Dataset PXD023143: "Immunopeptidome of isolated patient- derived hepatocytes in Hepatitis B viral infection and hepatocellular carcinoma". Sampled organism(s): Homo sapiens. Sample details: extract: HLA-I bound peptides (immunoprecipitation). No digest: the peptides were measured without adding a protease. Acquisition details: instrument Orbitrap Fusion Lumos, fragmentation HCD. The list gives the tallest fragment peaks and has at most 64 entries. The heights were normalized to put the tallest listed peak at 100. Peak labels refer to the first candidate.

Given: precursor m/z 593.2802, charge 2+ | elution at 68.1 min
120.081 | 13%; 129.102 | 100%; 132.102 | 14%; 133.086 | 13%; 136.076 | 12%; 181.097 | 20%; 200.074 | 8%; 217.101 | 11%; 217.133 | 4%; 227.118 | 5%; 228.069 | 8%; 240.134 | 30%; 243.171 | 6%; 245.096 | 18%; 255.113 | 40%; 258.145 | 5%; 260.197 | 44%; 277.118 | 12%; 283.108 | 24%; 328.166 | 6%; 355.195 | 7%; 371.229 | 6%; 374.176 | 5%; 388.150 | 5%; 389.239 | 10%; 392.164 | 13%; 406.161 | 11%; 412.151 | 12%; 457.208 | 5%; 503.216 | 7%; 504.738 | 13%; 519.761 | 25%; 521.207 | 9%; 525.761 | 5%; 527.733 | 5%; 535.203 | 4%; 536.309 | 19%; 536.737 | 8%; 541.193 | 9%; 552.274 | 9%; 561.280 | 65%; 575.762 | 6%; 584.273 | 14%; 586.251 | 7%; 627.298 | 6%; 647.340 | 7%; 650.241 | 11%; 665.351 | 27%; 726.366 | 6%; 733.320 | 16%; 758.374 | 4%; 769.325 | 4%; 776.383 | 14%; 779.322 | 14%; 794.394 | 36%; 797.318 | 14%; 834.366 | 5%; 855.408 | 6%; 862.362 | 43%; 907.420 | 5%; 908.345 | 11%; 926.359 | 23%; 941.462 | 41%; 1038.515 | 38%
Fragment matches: 120.081 is imm. F, 132.102 is y_1, 181.097 is b_2-CH4SO, 217.101 is a_2, 240.134 is internal EK-H2O, 243.171 is y_2-NH3, 245.096 is b_2, 258.145 is internal EK, 260.197 is y_2, 277.118 is internal FE, 328.166 is b_3-CH4SO, 371.229 is y_3-H2O, 388.150 is internal FEE-H2O, 389.239 is y_3, 392.164 is b_3, 406.161 is internal FEE, 457.208 is b_4-CH4SO, 503.216 is internal PFEE, 519.761 is y_8++, 521.207 is b_4, 527.733 is b_8++, 535.203 is internal EEFE, 536.309 is y_4, 561.280 is precursor-CH4SO++, 584.273 is precursor-H2O++, 586.251 is b_5-CH4SO, 647.340 is y_5-H2O, 665.351 is y_5, 733.320 is b_6-CH4SO, 769.325 is a_6, 776.383 is y_6-H2O, 779.322 is internal PFEEFE, 794.394 is y_6, 797.318 is b_6, 862.362 is b_7-CH4SO, 908.345 is b_7-H2O, 926.359 is b_7, 941.462 is y_7, 1038.515 is y_8
Interpretation: M(ox)PFEEFEKL - very high
Mods: oxidation on M1 | Formula: C55H80N10O17S | Species: Homo sapiens | Measured neutral mass: 1184.546 Da | Residues the ladder does not order: none